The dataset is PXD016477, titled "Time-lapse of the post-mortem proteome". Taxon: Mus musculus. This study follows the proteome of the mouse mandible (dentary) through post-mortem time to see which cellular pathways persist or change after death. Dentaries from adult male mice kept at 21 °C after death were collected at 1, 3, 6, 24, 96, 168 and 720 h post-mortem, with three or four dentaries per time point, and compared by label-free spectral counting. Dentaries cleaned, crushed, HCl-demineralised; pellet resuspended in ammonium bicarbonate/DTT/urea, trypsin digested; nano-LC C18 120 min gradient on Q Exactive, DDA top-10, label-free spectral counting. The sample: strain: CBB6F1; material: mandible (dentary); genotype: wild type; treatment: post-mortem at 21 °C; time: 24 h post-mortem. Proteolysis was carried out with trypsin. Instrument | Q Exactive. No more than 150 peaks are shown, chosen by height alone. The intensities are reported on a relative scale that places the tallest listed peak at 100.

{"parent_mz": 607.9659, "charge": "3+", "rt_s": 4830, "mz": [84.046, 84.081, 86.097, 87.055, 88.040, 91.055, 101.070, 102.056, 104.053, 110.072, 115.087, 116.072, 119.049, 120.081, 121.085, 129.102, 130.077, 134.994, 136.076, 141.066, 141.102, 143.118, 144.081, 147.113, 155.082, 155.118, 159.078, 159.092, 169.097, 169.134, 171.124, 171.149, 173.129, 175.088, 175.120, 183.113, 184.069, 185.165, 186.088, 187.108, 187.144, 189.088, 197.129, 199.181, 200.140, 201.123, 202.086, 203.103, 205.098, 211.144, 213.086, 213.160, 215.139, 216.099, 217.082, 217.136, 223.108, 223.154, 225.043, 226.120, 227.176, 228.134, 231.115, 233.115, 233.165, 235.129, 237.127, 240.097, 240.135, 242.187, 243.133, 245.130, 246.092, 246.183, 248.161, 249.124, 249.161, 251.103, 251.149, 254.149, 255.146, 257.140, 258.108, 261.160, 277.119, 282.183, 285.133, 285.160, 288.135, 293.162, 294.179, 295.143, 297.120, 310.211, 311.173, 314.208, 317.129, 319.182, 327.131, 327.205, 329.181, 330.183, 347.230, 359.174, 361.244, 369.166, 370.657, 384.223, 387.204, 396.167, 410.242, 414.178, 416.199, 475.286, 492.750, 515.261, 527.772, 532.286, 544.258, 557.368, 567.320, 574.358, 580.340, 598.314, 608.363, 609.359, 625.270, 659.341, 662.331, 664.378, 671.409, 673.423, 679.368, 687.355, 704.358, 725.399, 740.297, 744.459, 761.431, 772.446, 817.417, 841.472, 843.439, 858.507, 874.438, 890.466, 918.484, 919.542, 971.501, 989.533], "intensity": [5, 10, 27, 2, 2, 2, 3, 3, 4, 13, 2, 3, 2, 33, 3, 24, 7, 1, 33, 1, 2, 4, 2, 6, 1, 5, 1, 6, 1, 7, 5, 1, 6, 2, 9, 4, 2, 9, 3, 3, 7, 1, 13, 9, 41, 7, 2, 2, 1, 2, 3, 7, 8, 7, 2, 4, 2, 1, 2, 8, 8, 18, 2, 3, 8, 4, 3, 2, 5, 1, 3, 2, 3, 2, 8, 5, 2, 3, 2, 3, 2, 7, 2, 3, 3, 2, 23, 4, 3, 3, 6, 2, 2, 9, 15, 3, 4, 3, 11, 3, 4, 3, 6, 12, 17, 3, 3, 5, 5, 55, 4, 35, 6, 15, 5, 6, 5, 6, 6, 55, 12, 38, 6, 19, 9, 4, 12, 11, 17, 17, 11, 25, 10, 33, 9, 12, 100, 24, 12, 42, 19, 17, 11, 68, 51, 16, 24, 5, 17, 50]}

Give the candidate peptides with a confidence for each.
HFEPNDYFTNPVLTK (99%)

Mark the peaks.
* 84.081 = imm. K-NH3
* 86.097 = imm. L/I
* 87.055 = imm. N
* 88.040 = imm. D
* 102.056 = imm. E
* 110.072 = imm. H
* 116.072 = y2-NH3++
* 120.081 = imm. F
* 121.085 = imm. F M+1
* 129.102 = y1-H2O+
* 136.076 = imm. Y
* 147.113 = y1+
* 248.161 = y2+
* 249.161 = y2+ M+1
* 257.140 = a2+
* 285.133 = b2+
* 310.211 = internal-PVL
* 311.173 = internal-NPV
* 314.208 = internal-VLT
* 327.131 = internal-PND
* 327.205 = y6-H2O++
* 361.244 = y3+
* 370.657 = b6++
* 396.167 = b3-H2O+
* 414.178 = b3+
* 557.368 = y5+
* 625.270 = b5+
* 671.409 = y6+
* 740.297 = b6+
* 772.446 = y7+
* 919.542 = y8+

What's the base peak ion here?
The peak at m/z 740.297 is assigned to b6+, which represents the first 6 residues (HFEPND), charge 1+.